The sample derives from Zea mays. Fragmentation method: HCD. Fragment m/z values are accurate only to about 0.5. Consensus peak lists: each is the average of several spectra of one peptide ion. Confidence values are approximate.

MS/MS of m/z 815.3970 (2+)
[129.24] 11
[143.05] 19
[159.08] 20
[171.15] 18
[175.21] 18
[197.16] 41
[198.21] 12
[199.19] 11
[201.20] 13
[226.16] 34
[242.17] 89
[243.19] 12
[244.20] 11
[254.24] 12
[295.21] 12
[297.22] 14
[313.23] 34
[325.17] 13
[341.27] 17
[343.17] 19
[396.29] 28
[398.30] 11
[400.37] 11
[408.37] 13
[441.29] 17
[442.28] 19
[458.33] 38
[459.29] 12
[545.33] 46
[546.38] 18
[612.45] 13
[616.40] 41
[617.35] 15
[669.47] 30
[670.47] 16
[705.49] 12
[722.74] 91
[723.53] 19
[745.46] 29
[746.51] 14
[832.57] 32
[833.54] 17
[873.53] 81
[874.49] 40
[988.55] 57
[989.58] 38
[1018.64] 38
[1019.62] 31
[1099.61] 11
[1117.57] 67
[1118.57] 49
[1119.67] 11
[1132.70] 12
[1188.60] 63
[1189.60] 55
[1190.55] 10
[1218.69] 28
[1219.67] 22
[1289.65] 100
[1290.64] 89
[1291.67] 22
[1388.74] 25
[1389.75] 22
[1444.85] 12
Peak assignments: 175.21 is y1 +R | 458.33 is y3 +PW | 545.33 is y4 +S | 616.40 is y5 +A | 745.46 is y6 +E | 873.53 is y8 +GA | 988.55 is y9 +D | 1117.57 is y10 +E | 1188.60 is y11 +A | 1289.65 is y12 +T | 1388.74 is y13 +V | 143.05 is b2 +AA | 242.17 is b3 +V | 341.27 is b4 +V | 442.28 is b5 +T | 343.17 is y2-H2O | 441.29 is y3-NH3 | 1099.61 is y10-H2O | 159.08 is immonium W | 459.29 is y3+i | 546.38 is y4+i | 617.35 is y5+i | 746.51 is y6+i | 874.49 is y8+i | 989.58 is y9+i | 1118.57 is y10+i | 1189.60 is y11+i | 1290.64 is y12+i | 1389.75 is y13+i
Candidate sequences:
  AAVVTAEDGAEASPWR (prob. 99%)
Modifications: none | Chemical formula: C70H108N20O25 | Theoretical neutral mass: 1628.7794 Da | Order not fixed by the main ion series: G9-A10, P14-W15